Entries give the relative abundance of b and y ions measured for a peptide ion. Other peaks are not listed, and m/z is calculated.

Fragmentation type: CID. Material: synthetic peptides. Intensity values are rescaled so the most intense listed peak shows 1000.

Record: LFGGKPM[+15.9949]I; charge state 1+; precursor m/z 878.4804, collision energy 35
[
503.298(1000) [b5]
376.190(370) [y3]
747.386(340) [b7]
765.396(290) [y7]
618.328(280) [y6]
375.203(230) [b4]
504.285(90) [y4]
600.350(90) [b6]
318.181(70) [b3]
561.307(70) [y5]
261.160(20) [b2]
]

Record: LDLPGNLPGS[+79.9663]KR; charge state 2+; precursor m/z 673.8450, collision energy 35
[
624.286(1000) [y5]
559.790(70) [y10(2+)]
503.247(60) [y9(2+)]
454.721(50) [y8(2+)]
617.303(10) [y11(2+)]
]

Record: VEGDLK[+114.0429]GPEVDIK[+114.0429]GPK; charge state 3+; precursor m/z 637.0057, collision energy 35
[
840.949(1000) [y14(2+)]
577.314(200) [y10(2+)]
698.383(190) [y11(2+)]
754.925(170) [y12(2+)]
905.471(160) [y15(2+)]
548.803(150) [y9(2+)]
229.118(140) [b2]
756.389(130) [b6]
771.436(120) [y6]
543.325(110) [y4]
804.915(100) [b13(2+)]
870.504(100) [y7]
813.410(70) [b7]
301.187(60) [y3]
812.439(60) [y13(2+)]
569.791(50) [b10(2+)]
1153.621(50) [y10]
514.251(40) [b5]
520.256(40) [b9(2+)]
656.409(40) [y5]
833.426(40) [b14(2+)]
910.463(40) [b8]
401.167(30) [b4]
683.846(30) [b12(2+)]
1096.600(30) [y9]
244.166(20) [y2]
386.222(20) [y6(2+)]
435.756(20) [y7(2+)]
881.952(20) [b15(2+)]
1039.505(20) [b9]
286.140(10) [b3]
378.698(10) [b6(2+)]
500.277(10) [y8(2+)]
1138.574(10) [b10]
]